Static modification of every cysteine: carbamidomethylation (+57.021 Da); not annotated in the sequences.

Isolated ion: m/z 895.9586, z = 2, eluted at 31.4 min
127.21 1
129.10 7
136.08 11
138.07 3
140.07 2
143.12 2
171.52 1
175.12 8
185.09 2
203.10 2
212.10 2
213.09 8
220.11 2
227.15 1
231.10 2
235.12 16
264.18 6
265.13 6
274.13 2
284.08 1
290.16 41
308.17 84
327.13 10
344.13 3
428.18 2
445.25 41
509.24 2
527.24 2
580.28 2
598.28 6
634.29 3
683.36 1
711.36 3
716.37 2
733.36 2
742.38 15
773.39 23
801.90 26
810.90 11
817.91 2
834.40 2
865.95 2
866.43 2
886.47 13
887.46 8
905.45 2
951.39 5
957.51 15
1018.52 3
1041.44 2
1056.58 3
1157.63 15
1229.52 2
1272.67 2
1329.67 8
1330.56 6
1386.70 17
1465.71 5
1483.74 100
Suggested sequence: AVHPGGDTVAIGGVDGNVR - 0.99
PTMs: none
Elemental formula: C75H123N25O26
Theoretical neutral mass: 1789.9071 Da
Share of listed intensity explained: 83%
Source protein: WD repeat-containing protein 1 (WDR1, O75083)
Location: 452-470
Taxon: Homo sapiens
Neutral mass: 1789.903 Da
Order not fixed by the main ion series: A1-V2, G13-D15, G16-V18
Peak annotations:
| m/z | ion |
|---|---|
| 143.12 | a(2) |
| 175.12 | y(1) |
| 212.10 | int(PGG) |
| 235.12 | int(HP) |
| 290.16 | b(3)-H2O |
| 308.17 | b(3) |
| 327.13 | int(PGGD) |
| 428.18 | int(PGGDT) |
| 445.25 | y(4) |
| 527.24 | int(PGGDTV) |
| 634.29 | b(7) |
| 716.37 | y(7) |
| 733.36 | y(16)-H2O 2+ |
| 742.38 | y(16) 2+ |
| 773.39 | y(8) |
| 801.90 | y(17)-H2O 2+ |
| 810.90 | y(17) 2+ |
| 834.40 | b(9) |
| 886.47 | y(9) |
| 887.46 | precursor-NH3 2+ |
| 905.45 | b(10) |
| 957.51 | y(10) |
| 1018.52 | b(11) |
| 1056.58 | y(11) |
| 1157.63 | y(12) |
| 1272.67 | y(13) |
| 1329.67 | y(14) |
| 1386.70 | y(15) |
| 1483.74 | y(16) |

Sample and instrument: This sample is of Homo sapiens origin. Experimental condition: clinical group: rheumatoid arthritis; material: CD14+ monocytes; treatment: tocilizumab; time: 4 months; method: LC-MS/MS Q Exactive. Fragmentation mode: HCD.